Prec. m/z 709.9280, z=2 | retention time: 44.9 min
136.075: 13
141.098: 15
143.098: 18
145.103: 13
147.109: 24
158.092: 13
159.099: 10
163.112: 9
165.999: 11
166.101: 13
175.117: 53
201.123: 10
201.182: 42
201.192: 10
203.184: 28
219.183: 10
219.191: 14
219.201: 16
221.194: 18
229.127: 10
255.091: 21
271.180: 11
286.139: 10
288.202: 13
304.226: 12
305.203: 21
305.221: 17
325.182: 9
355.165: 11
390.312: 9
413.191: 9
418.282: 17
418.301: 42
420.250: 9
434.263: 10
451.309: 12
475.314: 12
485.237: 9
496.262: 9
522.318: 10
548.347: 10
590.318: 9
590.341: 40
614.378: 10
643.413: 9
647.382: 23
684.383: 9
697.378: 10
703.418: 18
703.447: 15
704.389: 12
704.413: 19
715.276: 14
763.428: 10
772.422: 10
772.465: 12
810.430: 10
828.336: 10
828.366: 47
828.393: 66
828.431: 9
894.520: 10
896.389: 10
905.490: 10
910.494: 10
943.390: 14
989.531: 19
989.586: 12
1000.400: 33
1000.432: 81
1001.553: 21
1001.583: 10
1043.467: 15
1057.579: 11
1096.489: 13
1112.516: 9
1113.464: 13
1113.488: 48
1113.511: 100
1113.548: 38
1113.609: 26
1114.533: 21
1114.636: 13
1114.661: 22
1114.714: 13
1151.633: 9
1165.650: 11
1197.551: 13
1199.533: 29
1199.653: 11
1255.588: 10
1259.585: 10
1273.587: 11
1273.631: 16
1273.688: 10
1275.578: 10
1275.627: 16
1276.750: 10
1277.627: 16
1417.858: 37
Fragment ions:
m/z 175.12: y1 +R
m/z 288.20: y2 +L
m/z 643.41: y5 +ELL
m/z 1001.55: y9
m/z 418.30: b1 +[iTRAQ8plex]-I
m/z 475.31: b2 +G
m/z 905.49: b6
m/z 158.09: y1-NH3
m/z 271.18: y2-NH3
m/z 420.25: y7-H2O^2
Peptide: [iTRAQ8plex]-IGSDVELLLR (confidence 90%)
Molecular formula: C56[13C]7H111N16[15N]O19
Monoisotopic mass: 1417.8447 Da
Precursor mass error: -2.3 ppm
Matched intensity: 11%
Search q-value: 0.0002
Organism: Felis catus
Measured neutral mass: 1417.841 Da
Order taken from the database: S3-V5

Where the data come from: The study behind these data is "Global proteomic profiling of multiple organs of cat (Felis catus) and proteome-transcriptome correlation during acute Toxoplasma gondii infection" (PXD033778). organism=Felis catus. Experimental condition: time: 7 days post-infection. The proteins had been digested by trypsin. MS used: TripleTOF 5600.